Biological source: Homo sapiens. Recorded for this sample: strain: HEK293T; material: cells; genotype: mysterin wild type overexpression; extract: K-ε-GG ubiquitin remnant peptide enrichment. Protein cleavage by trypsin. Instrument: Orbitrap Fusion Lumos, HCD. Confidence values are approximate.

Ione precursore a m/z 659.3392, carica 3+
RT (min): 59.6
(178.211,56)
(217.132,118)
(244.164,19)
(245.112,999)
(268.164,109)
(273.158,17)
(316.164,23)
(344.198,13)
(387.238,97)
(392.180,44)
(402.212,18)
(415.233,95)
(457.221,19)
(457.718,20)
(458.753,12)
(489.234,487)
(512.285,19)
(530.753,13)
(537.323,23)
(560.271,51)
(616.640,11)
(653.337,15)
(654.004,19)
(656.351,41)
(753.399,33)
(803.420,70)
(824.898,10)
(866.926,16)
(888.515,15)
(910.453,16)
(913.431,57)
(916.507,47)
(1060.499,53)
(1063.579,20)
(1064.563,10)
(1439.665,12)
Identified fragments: 244.164 y2 +PK, 537.323 y4 +HR, 753.399 y6 +SE, 913.431 y7 +C(+57.02), 457.221 y7²⁺, 1060.499 y8 +F, 530.753 y8²⁺, 910.453 y15²⁺, 656.351 b6, 803.420 b7 +F, 402.212 b7²⁺, 916.507 b8 +L, 458.753 b8²⁺, 1063.579 b9 +F, 1439.665 b12 +C(+57.02)SE, 866.926 b14²⁺ +HR, 888.515 a8, 653.337 precursor-H2O³⁺, 457.718 y7²⁺ 13C
Proposed sequence: RPPSAFFLFC(+57.02)SEHRPK, probability 99%
Modifications: carbamidomethylation on C10; Monoisotopic mass: 1974.9887 Da; Error: +3.6 ppm; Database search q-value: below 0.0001; Protein: High mobility group protein B2 (HMGB2, P26583); Species: Homo sapiens; Order not fixed by the main ion series: P2-F6, S11-E12, H13-R14, P15-K16